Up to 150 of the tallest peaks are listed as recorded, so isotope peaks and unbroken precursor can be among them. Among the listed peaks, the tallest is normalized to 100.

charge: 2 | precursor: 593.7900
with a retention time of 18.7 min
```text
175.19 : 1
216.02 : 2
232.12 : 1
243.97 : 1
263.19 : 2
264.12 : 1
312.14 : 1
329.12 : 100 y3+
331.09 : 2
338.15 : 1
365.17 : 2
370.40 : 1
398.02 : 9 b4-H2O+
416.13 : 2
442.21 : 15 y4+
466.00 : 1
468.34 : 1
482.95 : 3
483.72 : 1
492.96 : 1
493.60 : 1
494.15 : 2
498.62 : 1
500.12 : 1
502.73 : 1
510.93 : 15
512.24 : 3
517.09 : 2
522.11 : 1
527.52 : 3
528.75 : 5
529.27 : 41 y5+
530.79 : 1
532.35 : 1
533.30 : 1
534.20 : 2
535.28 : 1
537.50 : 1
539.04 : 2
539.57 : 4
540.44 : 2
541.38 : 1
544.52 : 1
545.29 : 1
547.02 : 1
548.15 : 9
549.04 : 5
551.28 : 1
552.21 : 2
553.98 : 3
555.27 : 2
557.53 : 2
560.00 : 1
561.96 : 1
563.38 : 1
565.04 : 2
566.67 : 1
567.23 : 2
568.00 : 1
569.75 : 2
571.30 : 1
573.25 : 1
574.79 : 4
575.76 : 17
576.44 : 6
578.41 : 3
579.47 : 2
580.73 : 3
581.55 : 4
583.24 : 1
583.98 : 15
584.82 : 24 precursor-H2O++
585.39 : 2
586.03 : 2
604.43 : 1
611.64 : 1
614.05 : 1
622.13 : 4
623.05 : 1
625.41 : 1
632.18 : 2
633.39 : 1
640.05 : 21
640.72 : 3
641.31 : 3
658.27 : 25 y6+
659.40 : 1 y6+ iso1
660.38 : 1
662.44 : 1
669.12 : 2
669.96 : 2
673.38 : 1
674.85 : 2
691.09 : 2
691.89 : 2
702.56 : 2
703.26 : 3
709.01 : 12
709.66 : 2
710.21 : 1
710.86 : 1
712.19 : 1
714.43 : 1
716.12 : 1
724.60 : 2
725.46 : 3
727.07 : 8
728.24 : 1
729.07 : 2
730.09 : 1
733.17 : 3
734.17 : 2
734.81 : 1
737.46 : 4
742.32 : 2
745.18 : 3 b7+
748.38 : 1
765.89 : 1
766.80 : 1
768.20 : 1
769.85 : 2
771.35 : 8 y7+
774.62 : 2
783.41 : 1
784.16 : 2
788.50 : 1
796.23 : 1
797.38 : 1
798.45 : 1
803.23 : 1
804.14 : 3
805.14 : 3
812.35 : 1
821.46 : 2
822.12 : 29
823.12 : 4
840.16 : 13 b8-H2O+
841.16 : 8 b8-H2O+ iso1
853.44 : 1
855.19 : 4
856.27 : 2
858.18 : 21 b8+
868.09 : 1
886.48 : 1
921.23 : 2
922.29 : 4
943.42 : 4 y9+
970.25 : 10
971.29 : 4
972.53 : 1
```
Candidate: ENGDLESLPGR - firm
Molecular formula: C48H79N15O20
Theoretical neutral mass: 1185.5626 Da
Explained intensity: 42%
Bond coverage: 6 of 10
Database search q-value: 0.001
From protein: DNA-directed RNA polymerase subunit Rpo1N (rpo1N, P0CX02)
Protein positions: 737-747
Neutral mass: 1185.565 Da
Peptide ends: one end was not made by the enzyme
Order taken from the database: E1-N2, G3-D4, P9-R11

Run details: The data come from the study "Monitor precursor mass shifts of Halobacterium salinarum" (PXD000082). Organisms in this study: Halobacterium salinarum and Homo sapiens. Recorded for this sample: strain: NRC-1; material: gas vesicle-depleted cell lysate; medium: complex Halobacterium medium with trace metals (CM+). The digest was prepared with trypsin. Fragmentation: CID; instrument: LTQ Orbitrap. Fragment m/z values are accurate only to about 0.5.